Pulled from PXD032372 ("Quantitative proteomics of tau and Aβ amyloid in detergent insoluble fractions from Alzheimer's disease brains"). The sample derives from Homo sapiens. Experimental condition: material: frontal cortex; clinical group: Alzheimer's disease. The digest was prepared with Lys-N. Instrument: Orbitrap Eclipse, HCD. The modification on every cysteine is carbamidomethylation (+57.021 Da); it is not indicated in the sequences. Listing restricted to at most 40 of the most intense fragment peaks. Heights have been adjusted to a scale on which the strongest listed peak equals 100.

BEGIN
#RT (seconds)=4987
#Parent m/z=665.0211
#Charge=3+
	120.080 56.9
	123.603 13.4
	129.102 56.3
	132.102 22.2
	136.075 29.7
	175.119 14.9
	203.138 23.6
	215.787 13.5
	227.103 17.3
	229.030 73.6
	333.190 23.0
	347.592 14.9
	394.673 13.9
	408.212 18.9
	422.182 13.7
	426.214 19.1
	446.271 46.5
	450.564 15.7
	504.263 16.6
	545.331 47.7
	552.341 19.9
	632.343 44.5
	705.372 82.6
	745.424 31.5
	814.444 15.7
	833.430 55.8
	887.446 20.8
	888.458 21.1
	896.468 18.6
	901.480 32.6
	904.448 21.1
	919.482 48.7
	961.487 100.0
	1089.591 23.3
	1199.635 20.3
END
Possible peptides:
1. KGMTTLLSSLGAQCVIASR 99%
Molecular formula: C83H149N25O27S2
Calculated mass: 1992.0496 Da
Intensity explained: 55%
Organism: Homo sapiens
Order not fixed by the main ion series: K1-L6, A17-S18
Peaks accounted for: y1 +R at 175.119, y3 +AS at 333.190, y4 +I at 446.271, y5 +V at 545.331, y6 +C at 705.372, y7 +Q at 833.430, y9 +GA at 961.487, b6 at 632.343, b7 +L at 745.424, b9 +SS at 919.482, b11 +LG at 1089.591, y8-NH3 at 887.446, b8-H2O at 814.444, b8-NH3^2+ at 408.212, b9-H2O at 901.480